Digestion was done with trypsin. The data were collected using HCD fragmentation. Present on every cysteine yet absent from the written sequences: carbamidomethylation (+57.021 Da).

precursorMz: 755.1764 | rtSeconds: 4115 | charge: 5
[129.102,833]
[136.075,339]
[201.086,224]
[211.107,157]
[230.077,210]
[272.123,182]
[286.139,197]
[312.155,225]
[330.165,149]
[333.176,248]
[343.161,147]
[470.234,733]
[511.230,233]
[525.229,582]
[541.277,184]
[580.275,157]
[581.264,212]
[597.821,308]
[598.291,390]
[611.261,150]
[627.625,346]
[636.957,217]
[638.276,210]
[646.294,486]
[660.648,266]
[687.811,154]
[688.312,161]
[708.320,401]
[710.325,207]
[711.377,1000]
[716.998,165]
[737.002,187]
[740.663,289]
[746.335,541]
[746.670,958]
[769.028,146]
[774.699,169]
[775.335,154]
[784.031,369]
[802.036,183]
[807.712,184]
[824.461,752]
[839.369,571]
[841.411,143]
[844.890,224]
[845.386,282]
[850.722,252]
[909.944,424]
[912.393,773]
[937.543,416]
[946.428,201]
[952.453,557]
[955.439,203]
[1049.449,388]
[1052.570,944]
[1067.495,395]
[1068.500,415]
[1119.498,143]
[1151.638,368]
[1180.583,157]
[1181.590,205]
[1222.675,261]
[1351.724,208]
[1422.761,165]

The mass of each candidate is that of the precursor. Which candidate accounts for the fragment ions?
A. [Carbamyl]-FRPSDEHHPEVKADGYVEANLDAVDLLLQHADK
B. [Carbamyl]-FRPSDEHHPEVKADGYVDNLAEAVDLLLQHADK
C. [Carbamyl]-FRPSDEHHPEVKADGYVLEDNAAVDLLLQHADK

(B)

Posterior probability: 99%
Annotation: 129.10 y1-H2O; 136.08 immonium Y; 201.09 int AE; 230.08 int DN; 272.12 int AEA; 286.14 int AVD; 333.18 y3; 343.16 int DNL; 470.23 y4; 525.23 b8²⁺; 581.26 y5-NH3; 598.29 y5; 636.96 b16³⁺; 638.28 b10²⁺; 646.29 b5; 687.81 b11²⁺; 688.31 b11²⁺ iso1; 708.32 b18³⁺; 711.38 y6; 746.34 b19³⁺; 746.67 b19³⁺ iso1; 775.34 b6; 784.03 b20³⁺; 807.71 b21³⁺; 824.46 y7; 844.89 b14²⁺; 845.39 b14²⁺ iso1; 850.72 b22³⁺; 912.39 b7; 937.54 y8; 946.43 b16-NH3²⁺; 1049.45 b8; 1052.57 y9; 1151.64 y10; 1222.68 y11; 1351.72 y12; 1422.76 y13